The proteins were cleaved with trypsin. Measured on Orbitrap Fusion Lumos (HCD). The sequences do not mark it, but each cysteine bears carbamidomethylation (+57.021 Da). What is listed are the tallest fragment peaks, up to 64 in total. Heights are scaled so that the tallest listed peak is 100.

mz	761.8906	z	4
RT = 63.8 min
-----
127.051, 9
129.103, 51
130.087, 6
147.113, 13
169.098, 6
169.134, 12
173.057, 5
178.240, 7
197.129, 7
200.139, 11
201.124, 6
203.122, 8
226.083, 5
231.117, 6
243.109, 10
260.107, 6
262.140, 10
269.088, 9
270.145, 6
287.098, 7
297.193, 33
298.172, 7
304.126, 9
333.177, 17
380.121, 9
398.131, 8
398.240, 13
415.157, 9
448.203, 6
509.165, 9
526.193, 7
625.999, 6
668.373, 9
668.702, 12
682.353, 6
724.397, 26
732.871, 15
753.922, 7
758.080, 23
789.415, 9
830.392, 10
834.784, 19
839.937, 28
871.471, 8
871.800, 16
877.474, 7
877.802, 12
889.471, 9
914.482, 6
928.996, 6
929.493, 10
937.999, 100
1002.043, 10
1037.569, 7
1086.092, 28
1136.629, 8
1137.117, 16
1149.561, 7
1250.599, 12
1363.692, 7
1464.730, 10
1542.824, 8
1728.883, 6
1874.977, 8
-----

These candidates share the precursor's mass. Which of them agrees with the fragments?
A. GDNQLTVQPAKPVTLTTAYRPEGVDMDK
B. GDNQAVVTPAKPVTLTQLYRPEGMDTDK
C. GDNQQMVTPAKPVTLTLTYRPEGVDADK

C, GDNQQMVTPAKPVTLTLTYRPEGVDADK. b and y ions matched to peaks: 6 for A, 6 for B and 28 for C.

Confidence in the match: firm
Identified fragments: y1 +K 147.11, y2 +D 262.14, y3 +A 333.18, y4 +D 448.20, y8 830.39, y10 +YR 1149.56, y11 +T 1250.60, y12 +L 1363.69, y12++ 682.35, y13 +T 1464.73, y13++ 732.87, y14++ +L 789.42, y15++ +T 839.94, y16++ +V 889.47, y17 +P 1874.98, y17++ 938.00, y18++ +K 1002.04, y18+++ 668.37, y19++ +A 1037.57, y20++ +P 1086.09, y20+++ 724.40, y21++ +T 1136.63, y21+++ 758.08, y23+++ +MV 834.78, y24+++ +Q 877.47, b2 +GD 173.06, b3 +N 287.10, b4 +Q 415.16, y1-H2O 129.10, y1-NH3 130.09, y17-H2O++ 929.00, y17-NH3++ 929.49, b3-H2O 269.09, b4-NH3 398.13, b5-NH3 526.19, internal-PA 169.10, internal-PV-CO 169.13, internal-PV 197.13, internal-AK 200.14, internal-VT 201.12, internal-MV-CO 203.12, internal-MV 231.12, internal-NQ 243.11, internal-QM 260.11, internal-TPA 270.15, internal-PAK 297.19, internal-TPAK 398.24, y18+++ iso1 668.70, y24+++ iso1 877.80